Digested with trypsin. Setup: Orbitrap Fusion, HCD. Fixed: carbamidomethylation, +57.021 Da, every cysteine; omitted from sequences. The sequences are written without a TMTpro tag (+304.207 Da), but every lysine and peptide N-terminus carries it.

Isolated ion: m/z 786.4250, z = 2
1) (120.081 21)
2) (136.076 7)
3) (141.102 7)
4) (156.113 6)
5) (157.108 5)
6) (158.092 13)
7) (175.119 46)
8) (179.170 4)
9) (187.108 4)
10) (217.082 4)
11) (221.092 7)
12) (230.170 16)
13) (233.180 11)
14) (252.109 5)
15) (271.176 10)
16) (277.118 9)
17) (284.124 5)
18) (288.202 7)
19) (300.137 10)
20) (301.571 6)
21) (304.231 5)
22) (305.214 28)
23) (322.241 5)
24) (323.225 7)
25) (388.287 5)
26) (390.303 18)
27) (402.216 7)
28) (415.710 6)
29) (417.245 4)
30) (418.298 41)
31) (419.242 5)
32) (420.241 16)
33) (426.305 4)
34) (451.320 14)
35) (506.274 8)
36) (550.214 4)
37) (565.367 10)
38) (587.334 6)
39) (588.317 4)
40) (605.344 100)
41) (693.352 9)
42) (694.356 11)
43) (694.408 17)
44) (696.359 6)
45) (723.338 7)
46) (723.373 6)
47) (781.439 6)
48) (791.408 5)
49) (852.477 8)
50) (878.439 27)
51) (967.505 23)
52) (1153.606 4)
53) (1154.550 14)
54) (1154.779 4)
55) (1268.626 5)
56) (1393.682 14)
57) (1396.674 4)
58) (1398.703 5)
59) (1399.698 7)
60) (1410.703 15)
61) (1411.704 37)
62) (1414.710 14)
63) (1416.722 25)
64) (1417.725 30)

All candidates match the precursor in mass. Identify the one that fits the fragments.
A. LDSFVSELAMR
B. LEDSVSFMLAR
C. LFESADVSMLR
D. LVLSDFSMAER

Option C: LFESADVSMLR. Matched b and y ions per candidate: 3 for A, 3 for B, 15 for C and 3 for D.

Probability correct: 99%
Ions assigned:
* 120.081 = immonium F
* 157.108 = y1-H2O
* 158.092 = y1-NH3
* 175.119 = y1
* 187.108 = internal VS
* 217.082 = internal ES
* 271.176 = y2-NH3
* 277.118 = internal FE
* 288.202 = y2
* 305.214 = tag ion
* 390.303 = a1
* 402.216 = y3-NH3
* 418.298 = b1
* 419.242 = y3
* 506.274 = y4
* 565.367 = b2
* 587.334 = y5-H2O
* 588.317 = y5-NH3
* 605.344 = y5
* 694.408 = b3
* 781.439 = b4
* 791.408 = y7
* 852.477 = b5
* 878.439 = y8
* 967.505 = b6
* 1153.606 = b8
* 1154.550 = y10